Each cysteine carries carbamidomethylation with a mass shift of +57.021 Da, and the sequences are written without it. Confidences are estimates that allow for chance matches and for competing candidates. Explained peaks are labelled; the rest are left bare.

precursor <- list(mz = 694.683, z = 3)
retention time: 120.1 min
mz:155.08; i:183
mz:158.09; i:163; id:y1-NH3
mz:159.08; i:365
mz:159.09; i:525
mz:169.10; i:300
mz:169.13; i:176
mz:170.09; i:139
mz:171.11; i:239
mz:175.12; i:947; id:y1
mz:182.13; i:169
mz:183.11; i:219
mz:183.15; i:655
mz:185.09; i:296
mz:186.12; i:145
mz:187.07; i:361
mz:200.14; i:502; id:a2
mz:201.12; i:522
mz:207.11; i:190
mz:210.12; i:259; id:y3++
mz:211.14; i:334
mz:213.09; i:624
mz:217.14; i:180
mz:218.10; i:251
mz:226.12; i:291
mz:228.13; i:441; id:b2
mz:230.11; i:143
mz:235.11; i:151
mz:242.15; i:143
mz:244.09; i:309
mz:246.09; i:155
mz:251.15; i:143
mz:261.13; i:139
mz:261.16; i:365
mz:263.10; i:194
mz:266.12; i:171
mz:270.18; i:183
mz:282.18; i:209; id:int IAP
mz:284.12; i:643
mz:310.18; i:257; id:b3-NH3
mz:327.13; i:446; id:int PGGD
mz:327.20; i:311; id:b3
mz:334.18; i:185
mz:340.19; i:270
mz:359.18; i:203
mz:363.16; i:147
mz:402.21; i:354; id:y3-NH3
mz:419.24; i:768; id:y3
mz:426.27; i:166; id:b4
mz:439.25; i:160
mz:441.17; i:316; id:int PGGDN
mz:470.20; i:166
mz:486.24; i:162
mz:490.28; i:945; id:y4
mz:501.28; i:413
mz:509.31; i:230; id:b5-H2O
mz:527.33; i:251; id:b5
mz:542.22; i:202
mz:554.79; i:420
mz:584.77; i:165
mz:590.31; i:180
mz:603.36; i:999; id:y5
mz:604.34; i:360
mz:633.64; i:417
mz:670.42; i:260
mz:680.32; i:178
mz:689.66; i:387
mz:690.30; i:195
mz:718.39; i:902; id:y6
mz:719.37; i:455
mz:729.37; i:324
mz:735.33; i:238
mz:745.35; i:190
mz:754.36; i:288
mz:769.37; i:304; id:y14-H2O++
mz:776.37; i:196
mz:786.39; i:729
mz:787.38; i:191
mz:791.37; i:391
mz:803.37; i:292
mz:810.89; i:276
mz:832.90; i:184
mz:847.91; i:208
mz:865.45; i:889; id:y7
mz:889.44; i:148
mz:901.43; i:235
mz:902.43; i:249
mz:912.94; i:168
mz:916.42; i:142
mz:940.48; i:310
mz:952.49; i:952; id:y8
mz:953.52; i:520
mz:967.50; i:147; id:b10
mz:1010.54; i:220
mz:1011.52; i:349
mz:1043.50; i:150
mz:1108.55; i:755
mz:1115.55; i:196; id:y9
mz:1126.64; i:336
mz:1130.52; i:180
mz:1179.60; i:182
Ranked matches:
* QVVVTPGGDNYSFDIAPFR (prob. 99%)
Modified residues: none
Intensity explained: 34%
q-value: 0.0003
From protein: 3-isopropylmalate dehydratase small subunit (leuD, Q1LKH6)
Position in protein: 157-175

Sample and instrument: In terms of species, the sample is from Cupriavidus metallidurans CH34. The sample: medium: Tris-buffered mineral salt medium with sodium gluconate. The protease here was trypsin. The spectra come from Orbitrap Exploris 480, and fragmentation was by HCD.